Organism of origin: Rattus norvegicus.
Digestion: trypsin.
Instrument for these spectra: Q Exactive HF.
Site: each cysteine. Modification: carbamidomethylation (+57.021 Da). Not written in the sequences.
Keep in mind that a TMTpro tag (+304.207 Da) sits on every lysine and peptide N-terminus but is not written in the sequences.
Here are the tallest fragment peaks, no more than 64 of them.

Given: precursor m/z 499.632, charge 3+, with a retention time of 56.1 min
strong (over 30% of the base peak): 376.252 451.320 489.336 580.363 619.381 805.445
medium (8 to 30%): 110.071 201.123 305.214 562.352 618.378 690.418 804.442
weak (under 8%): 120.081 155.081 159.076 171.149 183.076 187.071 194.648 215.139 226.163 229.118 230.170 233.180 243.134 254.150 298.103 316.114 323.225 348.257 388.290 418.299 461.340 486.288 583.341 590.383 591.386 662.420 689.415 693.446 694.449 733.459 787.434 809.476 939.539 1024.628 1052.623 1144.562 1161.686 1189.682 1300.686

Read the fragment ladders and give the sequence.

The precursor is at m/z 499.632, its charge is 3+, and its neutral mass is 1495.874 Da.

y series, C-terminal residue first, counted from water plus a proton (19.018):
y1 451.320: +432.302 = K(+304.21)
y2 580.363: +129.043 = E
y3 693.446: +113.083 = L/I
Gap from the last y ion to MH+: 803.44 = a gap of unknown composition

b series from the N-terminal end, starting value H+ (1.007):
b1 376.252: +375.245 = A with the terminal +304.21
b2 489.336: +113.084 = L/I
b3 618.378: +129.042 = E
b4 689.415: +71.037 = A
b5 804.442: +115.027 = D
From the final b ion to the whole peptide (MH+ minus water): 674.43 = a gap of unknown composition

Answer: the peptide is AIEADIEK, with calculated mass 1495.874 Da. The mass differences alone cannot distinguish L from I.

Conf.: almost certain
Peaks accounted for: 159.076 (internal AD-CO) | 187.071 (internal AD) | 201.123 (internal DI-CO) | 215.139 (internal IE-CO) | 226.163 (y1^2) | 229.118 (internal DI) | 243.134 (internal IE) | 298.103 (internal EAD-H2O) | 305.214 (cleaved tag) | 316.114 (internal EAD) | 348.257 (a1) | 376.252 (b1) | 451.320 (y1) | 461.340 (a2) | 489.336 (b2) | 562.352 (y2-H2O) | 580.363 (y2) | 590.383 (a3) | 618.378 (b3) | 689.415 (b4) | 693.446 (y3) | 804.442 (b5)